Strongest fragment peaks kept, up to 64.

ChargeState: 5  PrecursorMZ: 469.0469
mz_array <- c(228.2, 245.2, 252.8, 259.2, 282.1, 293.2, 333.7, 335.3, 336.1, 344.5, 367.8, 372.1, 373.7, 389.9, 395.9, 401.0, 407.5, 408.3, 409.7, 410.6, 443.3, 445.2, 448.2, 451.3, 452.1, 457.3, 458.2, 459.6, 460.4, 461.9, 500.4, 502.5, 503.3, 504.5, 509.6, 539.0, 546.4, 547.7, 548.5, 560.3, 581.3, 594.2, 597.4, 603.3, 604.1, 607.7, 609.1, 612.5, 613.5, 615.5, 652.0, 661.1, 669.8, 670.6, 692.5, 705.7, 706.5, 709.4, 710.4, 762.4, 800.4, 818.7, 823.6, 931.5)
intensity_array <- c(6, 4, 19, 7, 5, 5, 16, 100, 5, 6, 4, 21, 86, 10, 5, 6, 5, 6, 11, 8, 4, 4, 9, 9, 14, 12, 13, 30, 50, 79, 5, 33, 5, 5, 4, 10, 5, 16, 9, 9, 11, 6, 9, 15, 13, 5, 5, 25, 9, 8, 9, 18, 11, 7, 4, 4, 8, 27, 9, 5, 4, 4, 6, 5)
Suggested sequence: HLEHSTIIYEDPQHHPLLR[Label:13C(6)]
Confidence: 0.99
Modified residues: a heavy SILAC label on R19
Theoretical neutral mass: 2340.2070 Da
Error: -3.8 ppm
Backbone bonds with an ion: 9 of 18
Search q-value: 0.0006
Source protein: DDB1- and CUL4-associated factor 7 (Dcaf7, P61963)
Precursor neutral mass: 2340.198 Da
Residues whose order the peaks leave open: H1-H4, S5-I7, P12-Q13, L17-R19
Matched peaks: 373.7 = y9^3+, 502.5 = y8^2+, 709.4 = b12-18^2+, 612.5 = b10^2+, 252.8 = y4^2+, 661.1 = b11-18^2+, 547.7 = b9^2+, 603.3 = b10-18^2+ or y15-18^3+, 409.7 = b7^2+, 669.8 = b11^2+, 539.0 = b9-18^2+, 389.9 = y6^2+, 560.3 = y9^2+, 259.2 = b4^2+, 931.5 = b8, 407.5 = y3, 762.4 = y12^2+, 800.4 = b7-18

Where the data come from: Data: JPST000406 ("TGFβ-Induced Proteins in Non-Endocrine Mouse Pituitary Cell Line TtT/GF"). The specimen is from Mus musculus. TtT/GF cells SILAC-labelled (light Arg/Lys vs 13C6 Arg/Lys); vehicle (light) mixed with TGFβ or SB431542 (heavy) samples; proteins fractionated into about 24 fractions; LC-MS/MS on LTQ Orbitrap. Protein digestion was performed with trypsin. The experiment used LTQ Orbitrap as its mass spectrometer. Fragment tolerance: 0.5 m/z.